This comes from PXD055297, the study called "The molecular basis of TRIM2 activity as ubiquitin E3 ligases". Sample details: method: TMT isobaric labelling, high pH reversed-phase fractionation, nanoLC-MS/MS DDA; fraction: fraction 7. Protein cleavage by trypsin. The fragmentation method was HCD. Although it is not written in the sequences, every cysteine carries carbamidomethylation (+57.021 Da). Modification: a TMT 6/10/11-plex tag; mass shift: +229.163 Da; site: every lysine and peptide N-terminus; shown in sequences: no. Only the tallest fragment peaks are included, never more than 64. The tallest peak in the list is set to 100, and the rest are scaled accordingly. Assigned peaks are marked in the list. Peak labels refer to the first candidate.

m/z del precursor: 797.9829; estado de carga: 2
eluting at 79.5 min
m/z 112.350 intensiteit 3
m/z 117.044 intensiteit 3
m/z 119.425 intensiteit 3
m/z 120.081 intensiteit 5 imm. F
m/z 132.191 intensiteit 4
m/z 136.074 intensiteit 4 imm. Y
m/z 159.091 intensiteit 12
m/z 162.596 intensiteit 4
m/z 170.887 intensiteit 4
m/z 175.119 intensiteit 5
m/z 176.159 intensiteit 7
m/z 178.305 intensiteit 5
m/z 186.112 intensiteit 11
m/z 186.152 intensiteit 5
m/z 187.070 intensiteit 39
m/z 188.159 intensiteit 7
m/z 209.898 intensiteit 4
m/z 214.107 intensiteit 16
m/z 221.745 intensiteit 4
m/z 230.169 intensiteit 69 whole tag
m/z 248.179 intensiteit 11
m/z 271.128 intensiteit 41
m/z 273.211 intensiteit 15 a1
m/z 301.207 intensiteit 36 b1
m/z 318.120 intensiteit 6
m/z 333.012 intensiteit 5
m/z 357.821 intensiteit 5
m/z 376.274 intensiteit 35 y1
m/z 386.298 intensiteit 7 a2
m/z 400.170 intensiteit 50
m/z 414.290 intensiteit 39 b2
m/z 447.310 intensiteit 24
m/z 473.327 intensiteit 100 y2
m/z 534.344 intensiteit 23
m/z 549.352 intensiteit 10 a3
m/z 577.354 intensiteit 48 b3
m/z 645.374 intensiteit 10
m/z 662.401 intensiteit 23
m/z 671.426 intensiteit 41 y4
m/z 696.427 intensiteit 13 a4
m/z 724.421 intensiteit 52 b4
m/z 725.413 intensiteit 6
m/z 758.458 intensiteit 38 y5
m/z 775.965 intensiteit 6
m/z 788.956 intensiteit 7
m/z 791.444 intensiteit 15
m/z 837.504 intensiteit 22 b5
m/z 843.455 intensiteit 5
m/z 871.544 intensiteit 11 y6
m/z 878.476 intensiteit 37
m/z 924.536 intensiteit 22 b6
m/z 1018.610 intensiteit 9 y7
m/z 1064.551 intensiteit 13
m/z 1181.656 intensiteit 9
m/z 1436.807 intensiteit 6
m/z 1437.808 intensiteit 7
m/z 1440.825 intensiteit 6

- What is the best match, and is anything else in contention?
  ALYFISPTPK
Est. probability: 99%